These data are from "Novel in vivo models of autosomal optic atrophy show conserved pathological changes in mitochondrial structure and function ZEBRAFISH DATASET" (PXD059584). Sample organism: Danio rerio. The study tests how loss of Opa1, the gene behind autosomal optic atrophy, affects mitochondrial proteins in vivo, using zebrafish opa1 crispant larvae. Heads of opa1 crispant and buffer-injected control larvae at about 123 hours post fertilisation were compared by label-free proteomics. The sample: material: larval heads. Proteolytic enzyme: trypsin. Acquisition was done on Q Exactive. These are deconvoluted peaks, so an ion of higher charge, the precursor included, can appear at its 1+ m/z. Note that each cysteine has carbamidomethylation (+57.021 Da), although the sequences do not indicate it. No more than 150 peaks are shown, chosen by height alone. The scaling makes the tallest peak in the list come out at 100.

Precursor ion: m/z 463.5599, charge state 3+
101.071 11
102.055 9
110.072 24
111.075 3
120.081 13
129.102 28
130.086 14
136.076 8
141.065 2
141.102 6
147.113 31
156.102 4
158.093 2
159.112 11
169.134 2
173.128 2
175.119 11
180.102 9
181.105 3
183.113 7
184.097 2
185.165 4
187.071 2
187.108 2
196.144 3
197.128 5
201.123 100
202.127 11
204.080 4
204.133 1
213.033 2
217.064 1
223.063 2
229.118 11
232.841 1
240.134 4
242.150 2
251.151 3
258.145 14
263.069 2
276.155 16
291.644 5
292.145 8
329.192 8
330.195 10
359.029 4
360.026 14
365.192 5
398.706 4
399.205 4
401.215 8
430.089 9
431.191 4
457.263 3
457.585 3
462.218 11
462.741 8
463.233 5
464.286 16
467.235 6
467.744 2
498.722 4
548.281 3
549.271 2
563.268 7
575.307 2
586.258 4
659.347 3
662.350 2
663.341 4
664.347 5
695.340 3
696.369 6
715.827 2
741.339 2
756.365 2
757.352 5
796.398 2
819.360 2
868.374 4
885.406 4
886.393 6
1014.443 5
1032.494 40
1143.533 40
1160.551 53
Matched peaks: 147.11 (y1); 276.16 (y2); 575.31 (y5); 1032.49 (y9); 1160.55 (y10); 229.12 (b2); 129.10 (y1-18); 130.09 (y1-17); 258.15 (y2-18); 1143.53 (y10-17); 201.12 (a2); 187.07 (int. GE); 242.15 (int. LQ); 101.07 (immonium Q); 102.06 (immonium E); 202.13 (a2 13C)
Top candidate: DLQGRDELGEEK (confidence 99%)
Formula: C56H93N17O24
Backbone bonds with an ion: 5 of 11
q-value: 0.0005
Protein match: Myosin-9 isoform X1 (myh9b, A0AC58J082)
Location: 1575-1586
Species: Danio rerio
Order taken from the database: D1-L2, G4-E7, L8-E10